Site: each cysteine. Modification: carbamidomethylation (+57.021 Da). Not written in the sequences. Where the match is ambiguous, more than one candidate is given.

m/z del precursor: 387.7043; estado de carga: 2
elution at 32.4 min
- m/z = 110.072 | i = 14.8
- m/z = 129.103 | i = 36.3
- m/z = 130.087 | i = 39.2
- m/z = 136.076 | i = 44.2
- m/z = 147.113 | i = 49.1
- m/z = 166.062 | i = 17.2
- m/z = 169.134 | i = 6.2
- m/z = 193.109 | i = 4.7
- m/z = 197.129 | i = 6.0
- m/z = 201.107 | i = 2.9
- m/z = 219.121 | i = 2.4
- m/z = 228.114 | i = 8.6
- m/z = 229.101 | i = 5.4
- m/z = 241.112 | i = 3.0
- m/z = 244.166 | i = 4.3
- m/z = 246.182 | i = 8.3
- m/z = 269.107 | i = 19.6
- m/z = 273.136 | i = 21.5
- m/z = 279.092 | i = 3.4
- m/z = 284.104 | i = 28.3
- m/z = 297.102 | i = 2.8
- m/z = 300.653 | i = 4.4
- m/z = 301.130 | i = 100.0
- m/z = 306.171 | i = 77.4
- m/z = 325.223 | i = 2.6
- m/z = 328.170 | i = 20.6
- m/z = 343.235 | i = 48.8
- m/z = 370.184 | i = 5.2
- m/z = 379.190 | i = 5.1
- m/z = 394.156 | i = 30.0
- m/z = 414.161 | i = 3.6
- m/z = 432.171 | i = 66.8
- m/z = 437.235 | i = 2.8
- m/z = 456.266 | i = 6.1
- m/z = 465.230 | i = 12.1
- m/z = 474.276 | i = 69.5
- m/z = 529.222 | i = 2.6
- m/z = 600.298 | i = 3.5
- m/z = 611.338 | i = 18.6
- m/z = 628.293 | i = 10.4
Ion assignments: 147.113 (y1) | 246.182 (y2) | 343.235 (y3) | 474.276 (y4) | 611.338 (y5) | 306.171 (y5^2) | 301.130 (b2) | 432.171 (b3) | 529.222 (b4) | 628.293 (b5) | 129.103 (y1-H2O) | 130.087 (y1-NH3) | 325.223 (y3-H2O) | 456.266 (y4-H2O) | 414.161 (b3-H2O) | 273.136 (a2) | 600.298 (a5) | 379.190 (prec-NH3^2) | 169.134 (PV-CO internal) | 197.129 (PV internal) | 201.107 (MP-CO internal) | 229.101 (MP internal) | 241.112 (HM-CO internal) | 269.107 (HM internal) | 328.170 (MPV internal) | 465.230 (HMPV internal) | 110.072 (Imm-H) | 136.076 (Imm-Y)
Candidates:
1) YHMPVK, probability 0.99
Mods: none
Elemental formula: C36H55N9O8S
Calculated mass: 773.3894 Da
Precursor mass error: +6.0 ppm
Explained intensity: 86%
From protein: Interleukin-18 receptor accessory protein (IL18RAP, O95256)
Position in protein: 557-562
Neutral mass: 773.394 Da
Order not fixed by the main ion series: none

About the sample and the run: Species sampled: Homo sapiens. The protease here was trypsin. Fragmentation: HCD.